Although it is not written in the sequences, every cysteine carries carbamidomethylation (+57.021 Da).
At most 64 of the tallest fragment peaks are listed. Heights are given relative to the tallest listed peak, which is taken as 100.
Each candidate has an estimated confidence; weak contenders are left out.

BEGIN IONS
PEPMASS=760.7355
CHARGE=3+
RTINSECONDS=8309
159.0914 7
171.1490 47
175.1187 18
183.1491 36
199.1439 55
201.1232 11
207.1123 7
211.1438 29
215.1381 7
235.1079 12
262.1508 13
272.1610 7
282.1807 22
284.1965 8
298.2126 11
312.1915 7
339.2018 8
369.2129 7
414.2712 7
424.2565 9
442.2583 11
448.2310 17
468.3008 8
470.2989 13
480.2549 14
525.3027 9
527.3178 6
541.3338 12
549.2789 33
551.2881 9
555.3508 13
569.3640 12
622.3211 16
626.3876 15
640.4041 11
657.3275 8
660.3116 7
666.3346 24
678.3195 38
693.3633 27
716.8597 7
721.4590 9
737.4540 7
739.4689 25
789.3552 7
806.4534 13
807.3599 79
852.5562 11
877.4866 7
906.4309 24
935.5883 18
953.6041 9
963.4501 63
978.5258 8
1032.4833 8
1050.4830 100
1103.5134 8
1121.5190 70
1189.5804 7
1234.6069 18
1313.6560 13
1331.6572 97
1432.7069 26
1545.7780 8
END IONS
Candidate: YAVSPQISVEDITAIAAAGFTR (strong, 90%)
Elemental formula: C102H162N26O33 | Intensity explained: 11% | Backbone bonds with an ion: 10 of 21 | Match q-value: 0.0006 | From protein: Beta-lactamase hydrolase-like protein phosphatase-like domain-containing protein (SPO1027, Q5LUM6) | Neutral mass: 2279.185 Da
Peak identities: 693.3633 is y7; 175.1187 is y1; 622.3211 is y6; 480.2549 is y4; 806.4534 is y8; 235.1079 is b2; 551.2881 is y5; 978.5258 is y10; 877.4866 is y9; 1189.5804 is b11; 207.1123 is a2

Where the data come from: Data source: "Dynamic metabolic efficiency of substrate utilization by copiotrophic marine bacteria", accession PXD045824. Organisms in this study: Alteromonas macleodii and Ruegeria pomeroyi DSS-3. Conditions of this sample: strain: DSS-3; material: cells; medium: acetate. Protease: trypsin. The mass spectrometer used for acquisition was Orbitrap Fusion.